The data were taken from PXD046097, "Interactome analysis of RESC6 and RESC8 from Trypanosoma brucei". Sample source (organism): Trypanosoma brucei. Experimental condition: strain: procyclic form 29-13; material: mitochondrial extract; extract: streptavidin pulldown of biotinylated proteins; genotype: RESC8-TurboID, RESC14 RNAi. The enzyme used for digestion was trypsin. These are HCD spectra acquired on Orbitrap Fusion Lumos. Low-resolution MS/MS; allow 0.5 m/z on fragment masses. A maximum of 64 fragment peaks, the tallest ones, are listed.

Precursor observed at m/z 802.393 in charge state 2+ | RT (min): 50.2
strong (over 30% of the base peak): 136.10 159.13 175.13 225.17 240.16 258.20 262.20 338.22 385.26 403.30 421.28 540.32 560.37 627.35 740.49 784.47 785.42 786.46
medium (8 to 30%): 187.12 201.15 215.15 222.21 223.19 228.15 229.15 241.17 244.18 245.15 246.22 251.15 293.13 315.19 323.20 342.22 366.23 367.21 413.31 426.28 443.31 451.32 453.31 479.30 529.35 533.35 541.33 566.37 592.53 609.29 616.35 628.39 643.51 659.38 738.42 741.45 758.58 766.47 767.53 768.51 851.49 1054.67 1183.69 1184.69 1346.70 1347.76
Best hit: EKYEWQLSHLDGV
Conf.: 99%
Not ruled out: none
Modified residues: none | Calculated mass: 1602.7678 Da | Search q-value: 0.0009 | Protein: Trichohyalin-plectin-homology domain-containing protein (Tb11.01.2800, Q383H7) | Protein's organism: Trypanosoma brucei | Order not fixed by the main ion series: E1-K2, W5-Q6, L10-D11, G12-V13
Explained peaks:
b2-H2O	240.16
y2	175.13
b3	421.28
immonium W	159.13
y5	540.32
y4-H2O	385.26
y6	627.35
immonium Y	136.10
y4	403.30
y7	740.49
b2	258.20
y9	1054.67
y11	1346.70
y10++ or b9-H2O++	592.53
y11 isotope	1347.76
y5 isotope	541.33
y10	1183.69
y8-NH3	851.49
y10 isotope	1184.69
b4-NH3	533.35